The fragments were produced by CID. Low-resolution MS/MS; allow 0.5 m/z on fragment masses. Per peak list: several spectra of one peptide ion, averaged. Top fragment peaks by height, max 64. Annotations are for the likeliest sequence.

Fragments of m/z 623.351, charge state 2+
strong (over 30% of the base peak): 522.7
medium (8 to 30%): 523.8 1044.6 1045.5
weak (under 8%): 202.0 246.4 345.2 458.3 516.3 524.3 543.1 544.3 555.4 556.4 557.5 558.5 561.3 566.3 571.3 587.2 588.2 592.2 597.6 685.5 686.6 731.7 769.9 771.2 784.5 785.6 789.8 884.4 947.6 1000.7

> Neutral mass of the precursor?
Using (m/z − 1.00728) × 2, the mass is 1244.687 Da.

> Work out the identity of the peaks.
345.2	y3 +VAR
458.3	y4 +L
571.3	y5 +I
685.5	y6 +N
784.5	y7 +V
947.6	y8 +Y
1044.6	y9 +P
522.7	y9++
566.3	y10++ +S
561.3	b5
557.5	y10-H2O++
884.4	b8-NH3
686.6	y6 isotope
785.6	y7 isotope
1045.5	y9 isotope

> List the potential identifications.
NSPYVNILVAR (99%)

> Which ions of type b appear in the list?
b5.

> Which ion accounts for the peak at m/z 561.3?
That peak, m/z 561.3, is b5: the first 5 residues (NSPYV), charge 1+.

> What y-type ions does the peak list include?
y3, y4, y5, y6, y7, y8, y9 and y10.